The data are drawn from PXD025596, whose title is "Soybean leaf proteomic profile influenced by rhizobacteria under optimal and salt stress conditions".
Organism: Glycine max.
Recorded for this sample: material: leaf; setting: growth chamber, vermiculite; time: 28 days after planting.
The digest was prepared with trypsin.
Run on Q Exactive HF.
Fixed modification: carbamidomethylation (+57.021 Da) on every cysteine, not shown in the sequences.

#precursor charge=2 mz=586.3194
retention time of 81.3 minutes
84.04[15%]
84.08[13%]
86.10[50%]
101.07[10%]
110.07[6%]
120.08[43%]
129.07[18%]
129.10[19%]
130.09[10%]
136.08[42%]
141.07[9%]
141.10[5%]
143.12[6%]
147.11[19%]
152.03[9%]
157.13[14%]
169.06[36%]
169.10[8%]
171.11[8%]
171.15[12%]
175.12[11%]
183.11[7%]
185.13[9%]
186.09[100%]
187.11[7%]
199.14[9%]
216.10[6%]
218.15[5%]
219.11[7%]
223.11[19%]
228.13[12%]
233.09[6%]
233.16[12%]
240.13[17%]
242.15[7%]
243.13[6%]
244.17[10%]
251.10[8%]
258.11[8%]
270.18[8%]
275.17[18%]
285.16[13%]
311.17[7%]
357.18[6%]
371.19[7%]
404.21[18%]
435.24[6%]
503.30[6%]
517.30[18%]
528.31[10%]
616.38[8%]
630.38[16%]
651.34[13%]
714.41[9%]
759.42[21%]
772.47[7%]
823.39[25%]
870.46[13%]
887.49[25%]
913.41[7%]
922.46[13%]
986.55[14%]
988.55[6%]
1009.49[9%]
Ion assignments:
y1 +K	147.11
y2 +A	218.15
y3 +G	275.17
y4 +E	404.21
y5 +L	517.30
y6 +I	630.38
y7 +E	759.42
y8 +Q	887.49
y9 +V	986.55
b2 +GQ	186.09
b3 +V	285.16
y1-H2O	129.10
y1-NH3	130.09
y8-NH3	870.46
y8-H2O²⁺	435.24
b2-NH3	169.06
internal GA	129.07
internal QV	228.13
internal EI	243.13
internal QE	258.11
internal VQE	357.18
internal QEI	371.19
imm(E-H2O)	84.04
imm(K-NH3)	84.08
imm(L/I)	86.10
imm(Q)	101.07
Possible peptides:
- GQVQEILEGAK [99%]
PTMs: none
Formula: C50H86N14O18
Calculated mass: 1170.6245 Da
Bond coverage: 9 of 10
Order not fixed by the main ion series: G1-Q2